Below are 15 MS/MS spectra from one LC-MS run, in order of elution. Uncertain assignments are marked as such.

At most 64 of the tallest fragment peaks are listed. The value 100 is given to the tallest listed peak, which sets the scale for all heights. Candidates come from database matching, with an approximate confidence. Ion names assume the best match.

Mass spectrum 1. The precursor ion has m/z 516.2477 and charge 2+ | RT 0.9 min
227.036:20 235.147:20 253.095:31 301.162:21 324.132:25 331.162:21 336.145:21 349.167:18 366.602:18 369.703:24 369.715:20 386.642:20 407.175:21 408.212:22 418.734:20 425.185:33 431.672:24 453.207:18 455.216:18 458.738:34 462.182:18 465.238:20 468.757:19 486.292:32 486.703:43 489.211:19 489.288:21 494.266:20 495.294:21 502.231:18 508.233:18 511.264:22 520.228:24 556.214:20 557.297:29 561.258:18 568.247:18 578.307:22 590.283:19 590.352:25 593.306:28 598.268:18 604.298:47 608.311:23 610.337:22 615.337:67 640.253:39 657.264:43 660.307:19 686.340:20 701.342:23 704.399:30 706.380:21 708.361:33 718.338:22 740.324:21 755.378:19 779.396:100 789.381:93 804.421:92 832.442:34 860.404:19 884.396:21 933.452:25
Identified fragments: 708.361 is y6; 779.396 is y7 +A; 458.738 is y8++ +H; 253.095 is b2 +DH; 324.132 is b3 +A; 425.185 is b4 +T; 556.214 is b5 +M; 657.264 is b6 +T; 590.283 is y5-NH3; 407.175 is b4-H2O
Candidate: DHATMTEVK
Estimated confidence: 98%
Theoretical neutral mass: 1030.4753 Da; Bond coverage: 6 of 8; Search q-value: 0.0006; Measured neutral mass: 1030.481 Da; Stretches of unproven order: E7-K9

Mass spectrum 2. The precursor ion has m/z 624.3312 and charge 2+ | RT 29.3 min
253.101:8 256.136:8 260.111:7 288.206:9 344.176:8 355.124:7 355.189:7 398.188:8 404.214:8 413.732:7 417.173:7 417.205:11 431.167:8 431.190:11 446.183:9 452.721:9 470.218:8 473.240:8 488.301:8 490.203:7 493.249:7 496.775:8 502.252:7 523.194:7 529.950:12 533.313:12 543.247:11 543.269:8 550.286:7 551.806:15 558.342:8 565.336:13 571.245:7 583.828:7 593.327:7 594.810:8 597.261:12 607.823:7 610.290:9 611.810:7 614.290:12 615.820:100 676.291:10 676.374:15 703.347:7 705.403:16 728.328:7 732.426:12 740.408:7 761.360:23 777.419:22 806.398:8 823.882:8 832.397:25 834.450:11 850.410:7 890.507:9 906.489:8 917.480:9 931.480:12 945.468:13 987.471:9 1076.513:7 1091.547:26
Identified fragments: 705.403 is y7; 834.450 is y8 +E; 1091.547 is y11 +GEA; 543.247 is b5; 614.290 is b6 +A; 761.360 is b7 +F; 832.397 is b8 +A; 945.468 is b9 +I; 473.240 is b9++; 597.261 is b6-NH3; 493.249 is b10-NH3++; 917.480 is a9; 615.820 is parent-NH3++
Candidate: RGEAEAFAIGAR
Estimated confidence: 99%
Theoretical neutral mass: 1246.6418 Da; Bond coverage: 7 of 11; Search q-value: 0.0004; Measured neutral mass: 1246.648 Da; Stretches of unproven order: G2-A4, G10-R12

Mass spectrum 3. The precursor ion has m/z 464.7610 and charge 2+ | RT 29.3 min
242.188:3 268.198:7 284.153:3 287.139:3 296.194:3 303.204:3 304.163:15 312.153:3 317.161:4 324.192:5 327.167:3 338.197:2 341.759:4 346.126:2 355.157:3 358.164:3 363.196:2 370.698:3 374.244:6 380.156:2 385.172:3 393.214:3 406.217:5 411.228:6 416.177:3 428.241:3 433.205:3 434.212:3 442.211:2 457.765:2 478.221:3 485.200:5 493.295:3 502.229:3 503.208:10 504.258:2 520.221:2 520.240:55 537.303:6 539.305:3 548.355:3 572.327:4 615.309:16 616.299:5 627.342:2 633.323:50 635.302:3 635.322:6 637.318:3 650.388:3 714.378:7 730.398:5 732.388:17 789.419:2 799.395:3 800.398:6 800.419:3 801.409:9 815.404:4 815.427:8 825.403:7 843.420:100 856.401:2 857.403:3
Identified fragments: 304.163 is y2 +ER; 433.205 is y3 +E; 520.240 is y4 +S; 633.323 is y5 +L; 317.161 is y5++; 732.388 is y6 +V; 815.427 is y7 +T[-18.0106]; 296.194 is b3 +LT[-18.0106]V; 287.139 is y2-NH3; 416.177 is y3-NH3; 502.229 is y4-H2O; 503.208 is y4-NH3; 615.309 is y5-H2O; 616.299 is y5-NH3; 714.378 is y6-H2O; 268.198 is a3; 346.126 is internal SEE
Candidate: LT[-18.0106]VLSEER
Estimated confidence: 90%
Theoretical neutral mass: 927.5025 Da; Bond coverage: 6 of 7; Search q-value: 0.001; Measured neutral mass: 927.507 Da; Stretches of unproven order: E7-R8

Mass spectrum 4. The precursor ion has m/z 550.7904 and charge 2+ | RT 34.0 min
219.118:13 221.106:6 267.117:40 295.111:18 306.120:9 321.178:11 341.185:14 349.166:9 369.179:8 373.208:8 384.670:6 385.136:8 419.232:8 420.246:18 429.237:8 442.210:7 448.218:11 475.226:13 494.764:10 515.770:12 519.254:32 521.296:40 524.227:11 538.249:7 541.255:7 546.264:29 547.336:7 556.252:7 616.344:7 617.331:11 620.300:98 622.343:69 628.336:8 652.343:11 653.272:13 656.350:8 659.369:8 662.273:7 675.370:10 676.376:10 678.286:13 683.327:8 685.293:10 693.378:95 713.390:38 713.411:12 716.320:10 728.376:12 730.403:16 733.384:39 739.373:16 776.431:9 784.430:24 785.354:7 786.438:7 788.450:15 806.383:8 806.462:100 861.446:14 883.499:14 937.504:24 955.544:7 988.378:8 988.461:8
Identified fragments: 321.178 is y3 +SSK; 420.246 is y4 +V; 521.296 is y5 +T; 622.343 is y6 +T; 693.378 is y7 +A; 806.462 is y8 +L; 937.504 is y9 +M; 295.111 is b2 +YM; 675.370 is y7-H2O; 788.450 is y8-H2O; 267.117 is a2; 373.208 is internal ATTV
Candidate: YMLATTVSSK
Estimated confidence: 99%
Theoretical neutral mass: 1099.5583 Da; Bond coverage: 7 of 9; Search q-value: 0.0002; Measured neutral mass: 1099.566 Da; Stretches of unproven order: S8-K10

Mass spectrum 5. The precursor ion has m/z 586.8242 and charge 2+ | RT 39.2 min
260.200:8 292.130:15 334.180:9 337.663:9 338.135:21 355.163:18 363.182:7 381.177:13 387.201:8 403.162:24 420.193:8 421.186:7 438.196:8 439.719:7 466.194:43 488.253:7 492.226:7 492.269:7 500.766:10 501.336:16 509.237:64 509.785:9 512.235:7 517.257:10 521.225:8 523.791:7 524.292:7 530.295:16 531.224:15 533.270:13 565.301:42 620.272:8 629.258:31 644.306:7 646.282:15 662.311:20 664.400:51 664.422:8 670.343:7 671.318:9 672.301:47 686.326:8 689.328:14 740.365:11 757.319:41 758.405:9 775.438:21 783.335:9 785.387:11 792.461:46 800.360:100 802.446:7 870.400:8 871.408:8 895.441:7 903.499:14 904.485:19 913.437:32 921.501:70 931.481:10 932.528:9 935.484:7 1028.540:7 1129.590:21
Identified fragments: 260.200 is y2 +LK; 501.336 is y4 +QI; 664.400 is y5 +Y; 792.461 is y6 +Q; 921.501 is y7 +E; 509.785 is y8++ +P; 381.177 is b4; 509.237 is b5 +Q; 672.301 is b6 +Y; 800.360 is b7 +Q; 913.437 is b8 +I; 775.438 is y6-NH3; 903.499 is y7-H2O; 904.485 is y7-NH3; 783.335 is b7-NH3; 895.441 is b8-H2O; 644.306 is a6; 292.130 is internal QY; 355.163 is internal PEQ; 438.196 is internal T[-18.0106]PEQ; 533.270 is internal QYQI; 646.282 is internal PEQYQ
Candidate: AT[-18.0106]PEQYQILK
Estimated confidence: 85%
Theoretical neutral mass: 1171.6237 Da; Bond coverage: 7 of 9; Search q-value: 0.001; Measured neutral mass: 1171.634 Da; Stretches of unproven order: A1-T2, L9-K10

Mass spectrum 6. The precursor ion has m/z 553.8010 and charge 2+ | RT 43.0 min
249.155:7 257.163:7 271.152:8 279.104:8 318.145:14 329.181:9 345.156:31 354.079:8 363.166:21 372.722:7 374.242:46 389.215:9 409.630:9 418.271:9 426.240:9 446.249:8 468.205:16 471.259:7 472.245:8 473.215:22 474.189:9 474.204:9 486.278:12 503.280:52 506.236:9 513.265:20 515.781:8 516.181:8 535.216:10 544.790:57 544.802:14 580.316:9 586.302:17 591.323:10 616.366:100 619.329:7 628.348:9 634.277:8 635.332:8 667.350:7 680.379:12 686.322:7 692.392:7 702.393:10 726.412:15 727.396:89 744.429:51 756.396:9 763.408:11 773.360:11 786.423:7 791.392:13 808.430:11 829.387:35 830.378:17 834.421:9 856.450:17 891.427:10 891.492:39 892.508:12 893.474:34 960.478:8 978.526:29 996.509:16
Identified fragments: 374.242 is y4; 503.280 is y5 +E; 616.366 is y6 +L; 744.429 is y7 +Q; 891.492 is y8 +F; 446.249 is y8++; 978.526 is y9 +S; 363.166 is b3 +QSF; 960.478 is b9; 726.412 is y7-H2O; 727.396 is y7-NH3; 345.156 is b3-H2O; 473.215 is b4-H2O; 474.204 is b4-NH3; 586.302 is b5-H2O; 829.387 is b8-H2O; 544.790 is parent-H2O++; 389.215 is internal FQL
Candidate: QSFQLEGGLK
Estimated confidence: 99%
Theoretical neutral mass: 1105.5768 Da; Bond coverage: 7 of 9; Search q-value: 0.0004; Measured neutral mass: 1105.587 Da; Stretches of unproven order: G7-L9

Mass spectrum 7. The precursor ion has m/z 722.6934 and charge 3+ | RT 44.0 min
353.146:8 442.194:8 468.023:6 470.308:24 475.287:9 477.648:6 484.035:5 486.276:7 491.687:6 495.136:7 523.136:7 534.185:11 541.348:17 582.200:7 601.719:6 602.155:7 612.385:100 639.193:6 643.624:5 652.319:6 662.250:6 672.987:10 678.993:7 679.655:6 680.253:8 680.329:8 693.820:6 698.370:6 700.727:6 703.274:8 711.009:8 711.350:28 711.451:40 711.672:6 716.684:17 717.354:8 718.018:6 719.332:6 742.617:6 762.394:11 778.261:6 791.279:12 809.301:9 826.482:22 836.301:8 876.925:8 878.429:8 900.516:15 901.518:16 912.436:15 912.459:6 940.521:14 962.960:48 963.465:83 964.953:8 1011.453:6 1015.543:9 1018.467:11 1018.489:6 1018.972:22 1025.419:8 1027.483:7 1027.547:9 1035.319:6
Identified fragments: 475.287 is y4; 900.516 is y8; 1015.543 is y9 +D; 876.925 is y15++; 912.436 is y16++ +A; 962.960 is y17++ +T; 716.684 is parent-H2O+++; 901.518 is y8 isotope; 963.465 is y17++ isotope
Candidate: LQTASDES[+27.9949]YKDPTNIQLSK
Estimated confidence: 20%
Other possibilities: LQTAS[+27.9949]DESYKDPTNIQLSK (20%)
These differ only in where the modification sits.
Measured neutral mass: 2165.058 Da

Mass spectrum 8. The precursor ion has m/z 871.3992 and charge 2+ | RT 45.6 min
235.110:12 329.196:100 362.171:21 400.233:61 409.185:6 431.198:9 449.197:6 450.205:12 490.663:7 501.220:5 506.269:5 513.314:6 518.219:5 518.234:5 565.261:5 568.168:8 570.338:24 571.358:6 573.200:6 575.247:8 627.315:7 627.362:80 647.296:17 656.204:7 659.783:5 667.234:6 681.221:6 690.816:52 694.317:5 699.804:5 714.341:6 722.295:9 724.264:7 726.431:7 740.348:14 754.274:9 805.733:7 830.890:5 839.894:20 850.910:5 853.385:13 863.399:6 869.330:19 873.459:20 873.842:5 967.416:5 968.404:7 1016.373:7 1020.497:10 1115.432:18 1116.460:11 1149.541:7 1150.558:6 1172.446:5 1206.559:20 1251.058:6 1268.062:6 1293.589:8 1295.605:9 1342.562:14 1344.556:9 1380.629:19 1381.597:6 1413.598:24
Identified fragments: 329.196 is y3 +PGR; 400.233 is y4 +A; 513.314 is y5 +L; 570.338 is y6 +G; 627.362 is y7 +G; 726.431 is y8 +V; 873.459 is y9 +M[+15.9949]; 869.330 is b8; 1016.373 is b9 +M[+15.9949]; 1115.432 is b10 +V; 1172.446 is b11 +G; 1342.562 is b13 +GL; 1413.598 is b14 +A
Candidate: [+27.9949]-SYVSSGEMM[+15.9949]VGGLAPGR
Estimated confidence: 30%
Measured neutral mass: 1740.784 Da

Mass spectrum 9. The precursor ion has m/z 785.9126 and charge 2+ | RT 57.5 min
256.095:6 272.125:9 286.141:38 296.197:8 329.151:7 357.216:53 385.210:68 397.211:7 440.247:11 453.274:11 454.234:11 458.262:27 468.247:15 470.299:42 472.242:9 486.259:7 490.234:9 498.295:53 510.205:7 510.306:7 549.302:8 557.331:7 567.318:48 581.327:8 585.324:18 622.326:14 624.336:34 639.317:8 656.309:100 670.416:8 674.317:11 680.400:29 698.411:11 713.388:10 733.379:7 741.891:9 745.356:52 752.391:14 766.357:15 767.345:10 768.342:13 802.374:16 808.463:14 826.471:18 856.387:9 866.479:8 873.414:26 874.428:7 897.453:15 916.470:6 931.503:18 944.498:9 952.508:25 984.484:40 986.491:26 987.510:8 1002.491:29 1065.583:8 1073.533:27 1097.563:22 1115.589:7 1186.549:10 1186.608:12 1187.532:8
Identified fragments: 458.262 is y4; 745.356 is y6 +P[+15.9949]C[+71.0371]; 873.414 is y7 +Q; 986.491 is y8 +I; 1073.533 is y9 +S; 1186.608 is y10 +I; 286.141 is b3 +LGD; 385.210 is b4 +V; 498.295 is b5 +I; 585.324 is b6 +S; 698.411 is b7 +I; 826.471 is b8 +Q; 440.247 is y4-H2O; 856.387 is y7-NH3; 567.318 is b6-H2O; 680.400 is b7-H2O; 808.463 is b8-H2O; 357.216 is a4; 470.299 is a5; 557.331 is a6; 670.416 is a7; 272.125 is internal GDV
Candidate: LGDVISIQP[+15.9949]C[+71.0371]PDVK
Estimated confidence: 70%
Measured neutral mass: 1569.811 Da

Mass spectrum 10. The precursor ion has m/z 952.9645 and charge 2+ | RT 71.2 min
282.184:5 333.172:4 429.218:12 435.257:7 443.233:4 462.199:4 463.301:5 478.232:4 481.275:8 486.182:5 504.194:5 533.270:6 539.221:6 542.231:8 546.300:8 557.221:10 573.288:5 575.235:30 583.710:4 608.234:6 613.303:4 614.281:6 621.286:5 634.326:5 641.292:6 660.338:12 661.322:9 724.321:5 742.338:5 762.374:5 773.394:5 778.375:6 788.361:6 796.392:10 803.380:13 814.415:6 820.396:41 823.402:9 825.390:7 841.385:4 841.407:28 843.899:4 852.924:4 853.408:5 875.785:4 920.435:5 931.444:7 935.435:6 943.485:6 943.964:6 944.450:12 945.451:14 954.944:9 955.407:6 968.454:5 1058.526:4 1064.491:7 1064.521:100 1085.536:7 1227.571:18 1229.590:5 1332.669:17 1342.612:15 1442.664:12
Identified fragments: 820.396 is y7; 1064.521 is y9 +PF; 1227.571 is y10 +Y; 1442.664 is y12 +TN; 803.380 is y13++ +Y; 841.407 is b7; 1085.536 is b9 +PF; 843.899 is y14-H2O++; 282.184 is b3-H2O; 546.300 is b5-H2O; 660.338 is b6-H2O; 661.322 is b6-NH3; 823.402 is b7-H2O; 920.435 is b8-H2O; 943.964 is parent-H2O++; 944.450 is parent-NH3++; 478.232 is internal VYTN
Candidate: VTVYTNYPFPGETFNR
Estimated confidence: 90%
Theoretical neutral mass: 1903.9105 Da; Bond coverage: 5 of 15; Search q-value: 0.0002; Measured neutral mass: 1903.914 Da; Stretches of unproven order: V1-V3, T5-N6, P8-F9, P10-R16

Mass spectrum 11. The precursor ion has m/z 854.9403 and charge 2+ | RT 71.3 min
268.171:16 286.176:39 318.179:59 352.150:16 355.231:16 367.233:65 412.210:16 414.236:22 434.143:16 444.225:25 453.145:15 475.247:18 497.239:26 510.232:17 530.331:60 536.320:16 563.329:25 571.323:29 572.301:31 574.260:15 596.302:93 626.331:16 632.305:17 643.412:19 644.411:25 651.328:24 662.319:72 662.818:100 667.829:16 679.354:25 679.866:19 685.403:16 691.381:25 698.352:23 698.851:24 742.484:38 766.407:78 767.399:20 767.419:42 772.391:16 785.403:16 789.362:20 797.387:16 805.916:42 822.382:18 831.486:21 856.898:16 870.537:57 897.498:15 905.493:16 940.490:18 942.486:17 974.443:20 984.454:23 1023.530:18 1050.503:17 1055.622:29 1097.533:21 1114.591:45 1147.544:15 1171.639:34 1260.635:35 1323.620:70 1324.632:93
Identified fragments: 318.179 is y3 +GNK; 530.331 is y5 +LV; 643.412 is y6 +I; 742.484 is y7 +V; 870.537 is y8 +Q; 1055.622 is y10 +NA; 352.150 is b3 +TYS; 644.411 is y6 isotope
Candidate: TYSWDNAQVILVGNK as its M+1 isotope
Estimated confidence: 60%
Other possibilities: TYSWDN[+0.9840]AQVILVGNK (5%)
Measured neutral mass: 1707.866 Da (M+1 peak)

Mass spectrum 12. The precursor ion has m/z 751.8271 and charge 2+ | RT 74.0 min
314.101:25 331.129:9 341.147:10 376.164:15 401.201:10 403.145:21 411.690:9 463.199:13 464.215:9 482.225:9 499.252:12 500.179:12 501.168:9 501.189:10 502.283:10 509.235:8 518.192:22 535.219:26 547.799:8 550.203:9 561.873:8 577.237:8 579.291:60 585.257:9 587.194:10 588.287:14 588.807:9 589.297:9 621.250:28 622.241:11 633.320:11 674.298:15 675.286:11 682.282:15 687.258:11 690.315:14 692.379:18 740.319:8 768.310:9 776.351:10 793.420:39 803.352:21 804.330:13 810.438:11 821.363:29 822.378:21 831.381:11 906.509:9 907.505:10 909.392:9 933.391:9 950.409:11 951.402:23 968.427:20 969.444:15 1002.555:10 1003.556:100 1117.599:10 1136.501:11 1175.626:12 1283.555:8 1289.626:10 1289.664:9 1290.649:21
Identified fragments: 535.219 is y4; 682.282 is y5 +F; 674.298 is b6; 821.363 is b7 +F; 968.427 is b8 +F; 1283.555 is b10 +WE; 331.129 is y3-H2O; 518.192 is y4-NH3; 803.352 is b7-H2O; 804.330 is b7-NH3; 950.409 is b8-H2O; 951.402 is b8-NH3; 1136.501 is b9-H2O; 376.164 is internal NNF; 463.199 is internal FWE
Candidate: TVAC[+71.0371]NNFFWENS
Estimated confidence: 85%
Theoretical neutral mass: 1501.6296 Da; Bond coverage: 4 of 11; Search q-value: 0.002; Measured neutral mass: 1501.640 Da; Stretches of unproven order: T1-N6, W9-E10, N11-S12

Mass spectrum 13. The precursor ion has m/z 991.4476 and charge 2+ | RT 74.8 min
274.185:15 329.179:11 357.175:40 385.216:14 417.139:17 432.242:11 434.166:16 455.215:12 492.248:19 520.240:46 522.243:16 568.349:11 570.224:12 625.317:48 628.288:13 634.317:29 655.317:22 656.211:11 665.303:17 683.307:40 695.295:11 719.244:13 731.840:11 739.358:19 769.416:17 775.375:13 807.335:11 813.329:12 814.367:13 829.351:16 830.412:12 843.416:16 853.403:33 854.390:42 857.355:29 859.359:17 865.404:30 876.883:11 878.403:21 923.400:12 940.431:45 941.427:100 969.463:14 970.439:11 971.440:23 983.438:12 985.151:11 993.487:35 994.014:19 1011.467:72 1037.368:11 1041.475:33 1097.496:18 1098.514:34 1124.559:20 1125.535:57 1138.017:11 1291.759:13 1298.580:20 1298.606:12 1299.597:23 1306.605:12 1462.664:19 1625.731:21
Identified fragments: 274.185 is y2 +VR; 625.317 is y5 +YGM; 739.358 is y6 +N; 854.390 is y7 +N[+0.9840]; 941.427 is y8 +S; 1125.535 is y10 +LA; 1299.597 is y11 +C[+71.0371]; 1462.664 is y12 +Y; 731.840 is y12++; 1625.731 is y13 +Y; 357.175 is b4; 520.240 is b5 +Y; 683.307 is b6 +Y; 857.355 is b7 +C[+71.0371]; 970.439 is b8 +L; 1041.475 is b9 +A; 923.400 is y8-H2O; 665.303 is b6-H2O; 492.248 is a5; 655.317 is a6; 522.243 is internal YC[+71.0371]LA
Candidate: DAGIYYC[+71.0371]LASN[+0.9840]NYGMVR
Estimated confidence: 55%
Other possibilities: DAGIYYC[+71.0371]LASNNYGMVR as its M+1 isotope (30%); DAGIYYC[+71.0371]LASNN[+0.9840]YGMVR (5%)
Measured neutral mass: 1980.881 Da

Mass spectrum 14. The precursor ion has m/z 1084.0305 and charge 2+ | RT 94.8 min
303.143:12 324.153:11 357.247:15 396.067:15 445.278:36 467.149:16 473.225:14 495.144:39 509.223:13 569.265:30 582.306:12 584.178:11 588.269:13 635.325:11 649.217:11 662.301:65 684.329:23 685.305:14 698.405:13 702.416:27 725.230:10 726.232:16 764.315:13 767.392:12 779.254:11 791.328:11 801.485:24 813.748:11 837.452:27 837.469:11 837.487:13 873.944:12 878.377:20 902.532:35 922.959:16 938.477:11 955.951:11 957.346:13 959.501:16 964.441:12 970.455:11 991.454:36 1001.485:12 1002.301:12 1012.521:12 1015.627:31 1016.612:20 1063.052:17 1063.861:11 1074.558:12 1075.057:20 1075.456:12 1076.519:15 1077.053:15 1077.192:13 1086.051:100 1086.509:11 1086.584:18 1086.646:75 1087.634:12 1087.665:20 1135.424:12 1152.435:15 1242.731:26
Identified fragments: 445.278 is y4; 702.416 is y7 +TGV; 801.485 is y8 +V; 902.532 is y9 +T; 1015.627 is y10 +L; 1086.646 is y11 +A; 1242.731 is y13 +GV; 396.067 is b3 +C[+47.9847]ED; 495.144 is b4 +V; 725.230 is b6 +ET; 1152.435 is b11
Candidate: C[+47.9847]EDVETAEGVALTVTGVAQVK
Estimated confidence: 85%
Theoretical neutral mass: 2166.0362 Da; Bond coverage: 10 of 20; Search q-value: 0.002; Measured neutral mass: 2166.046 Da; Stretches of unproven order: C1-D3, E5-T6, A7-E8, G9-V10, T15-V17, A18-K21

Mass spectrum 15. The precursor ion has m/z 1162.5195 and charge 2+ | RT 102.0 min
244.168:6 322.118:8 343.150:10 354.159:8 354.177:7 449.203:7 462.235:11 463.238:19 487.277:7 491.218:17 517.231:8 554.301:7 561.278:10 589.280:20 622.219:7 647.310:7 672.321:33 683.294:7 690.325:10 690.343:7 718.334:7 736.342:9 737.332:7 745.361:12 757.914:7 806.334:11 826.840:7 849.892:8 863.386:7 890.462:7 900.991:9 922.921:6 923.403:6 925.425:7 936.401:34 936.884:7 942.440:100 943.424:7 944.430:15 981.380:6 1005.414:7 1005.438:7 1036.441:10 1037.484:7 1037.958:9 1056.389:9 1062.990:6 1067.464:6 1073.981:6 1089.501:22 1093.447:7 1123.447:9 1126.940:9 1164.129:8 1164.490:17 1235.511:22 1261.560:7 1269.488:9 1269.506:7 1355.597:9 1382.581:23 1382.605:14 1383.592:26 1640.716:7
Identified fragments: 354.159 is y3 +TAY; 942.440 is y8; 1089.501 is y9 +F; 806.334 is b7; 1093.447 is b10 +SEA; 1164.490 is b11 +A; 1235.511 is b12 +A; 1382.605 is b13 +F; 925.425 is y8-NH3; 462.235 is internal NFVT; 589.280 is internal PMNFV; 690.325 is internal PMNFVT
Candidate: IPDDMSFSEAAAFPMNFVTAY
Estimated confidence: 90%
Theoretical neutral mass: 2323.0177 Da; Bond coverage: 6 of 20; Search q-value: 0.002; Measured neutral mass: 2323.024 Da; Stretches of unproven order: I1-F7, S8-A10, P14-V18, T19-Y21

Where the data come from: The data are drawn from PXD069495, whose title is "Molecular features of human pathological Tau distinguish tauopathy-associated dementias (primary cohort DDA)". Source organism: Homo sapiens. The peptides result from digestion with trypsin. Analysis was carried out on timsTOF Pro.